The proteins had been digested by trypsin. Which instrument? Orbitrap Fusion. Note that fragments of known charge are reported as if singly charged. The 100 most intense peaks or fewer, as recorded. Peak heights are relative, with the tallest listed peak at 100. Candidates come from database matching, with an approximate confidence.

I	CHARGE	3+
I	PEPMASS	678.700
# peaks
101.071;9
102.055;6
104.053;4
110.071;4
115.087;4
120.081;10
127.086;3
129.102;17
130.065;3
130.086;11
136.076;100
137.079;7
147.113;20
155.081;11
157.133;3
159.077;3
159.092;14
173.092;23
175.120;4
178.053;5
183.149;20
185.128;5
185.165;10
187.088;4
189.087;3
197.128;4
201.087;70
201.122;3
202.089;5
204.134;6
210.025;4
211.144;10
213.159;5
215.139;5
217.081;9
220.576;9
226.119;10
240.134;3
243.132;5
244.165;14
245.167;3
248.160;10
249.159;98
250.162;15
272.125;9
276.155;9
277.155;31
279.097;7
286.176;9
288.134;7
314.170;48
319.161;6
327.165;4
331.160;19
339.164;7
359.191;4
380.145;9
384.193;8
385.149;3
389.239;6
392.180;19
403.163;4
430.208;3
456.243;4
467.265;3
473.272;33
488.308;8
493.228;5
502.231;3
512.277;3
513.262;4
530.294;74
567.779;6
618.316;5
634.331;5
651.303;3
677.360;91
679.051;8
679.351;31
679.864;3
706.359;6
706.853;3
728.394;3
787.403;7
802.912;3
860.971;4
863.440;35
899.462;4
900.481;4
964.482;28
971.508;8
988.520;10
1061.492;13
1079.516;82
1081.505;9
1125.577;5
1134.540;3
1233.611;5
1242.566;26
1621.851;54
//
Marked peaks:
147.113 → y1 +K
276.155 → y2 +E
389.239 → y3 +L
488.308 → y4 +V
988.520 → y9
1125.577 → y10 +H
706.359 → y13++ +SAQ
1621.851 → y15 +PI
860.971 → y16++ +V
201.087 → b2 +AE
314.170 → b3 +I
129.102 → y1-H2O
130.086 → y1-NH3
130.065 → y2-NH3++
971.508 → y9-NH3
618.316 → y11-H2O++
802.912 → y15-NH3++
173.092 → a2
286.176 → a3
634.331 → int. PISAQH
101.071 → immonium Q
102.055 → immonium E
110.071 → immonium H
202.089 → b2 iso1
Top candidate: AEIVPISAQHGTNLDVLEK
Estimated confidence: almost certain, 99%
Mods: none
Theoretical neutral mass: 2033.0793 Da
Intensity explained: 25%
Cleavages seen: 10 of 18
Neutral mass: 2033.078 Da
Order taken from the database: A1-E2, P5-I6, S7-Q9, G11-D15